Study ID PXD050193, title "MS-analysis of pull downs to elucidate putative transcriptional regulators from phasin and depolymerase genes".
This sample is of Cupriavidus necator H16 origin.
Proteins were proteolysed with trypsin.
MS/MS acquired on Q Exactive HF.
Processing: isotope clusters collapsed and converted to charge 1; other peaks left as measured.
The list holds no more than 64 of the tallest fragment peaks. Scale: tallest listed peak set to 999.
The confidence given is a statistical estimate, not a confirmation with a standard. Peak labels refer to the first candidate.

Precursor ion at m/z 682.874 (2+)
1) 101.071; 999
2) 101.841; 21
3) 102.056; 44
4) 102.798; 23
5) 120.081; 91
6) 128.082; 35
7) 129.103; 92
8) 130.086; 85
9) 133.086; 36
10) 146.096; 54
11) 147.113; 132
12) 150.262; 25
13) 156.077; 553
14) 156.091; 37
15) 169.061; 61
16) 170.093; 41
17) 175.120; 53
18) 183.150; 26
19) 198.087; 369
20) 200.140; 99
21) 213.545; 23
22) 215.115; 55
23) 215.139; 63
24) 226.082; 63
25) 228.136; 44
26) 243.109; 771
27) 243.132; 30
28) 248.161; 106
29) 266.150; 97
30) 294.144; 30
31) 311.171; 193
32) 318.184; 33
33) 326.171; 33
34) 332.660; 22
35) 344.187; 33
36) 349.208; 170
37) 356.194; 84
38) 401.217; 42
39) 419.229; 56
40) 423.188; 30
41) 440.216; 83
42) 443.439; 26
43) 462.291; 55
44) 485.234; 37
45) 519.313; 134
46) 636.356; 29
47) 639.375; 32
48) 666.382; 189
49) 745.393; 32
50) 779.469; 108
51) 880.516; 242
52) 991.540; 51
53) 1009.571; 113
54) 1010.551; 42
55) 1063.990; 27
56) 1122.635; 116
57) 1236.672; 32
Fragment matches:
  101.071 a1
  102.056 imm E
  120.081 imm F
  129.103 y1-H2O
  130.086 y1-NH3
  147.113 y1
  200.140 int(NL-CO)
  215.115 a2
  215.139 int(TL)
  226.082 b2-NH3
  228.136 int(NL)
  243.109 b2
  243.132 int(LE)
  248.161 y2
  349.208 y3
  356.194 b3
  419.229 int(TLFG)
  462.291 y4
  485.234 b4
  519.313 y5
  666.382 y6
  779.469 y7
  880.516 y8
  991.540 y9-H2O
  1009.571 y9
  1122.635 y10
  1236.672 y11
Likeliest peptide: [+57.0215]-ANLETLFGLTTK - likely, 75%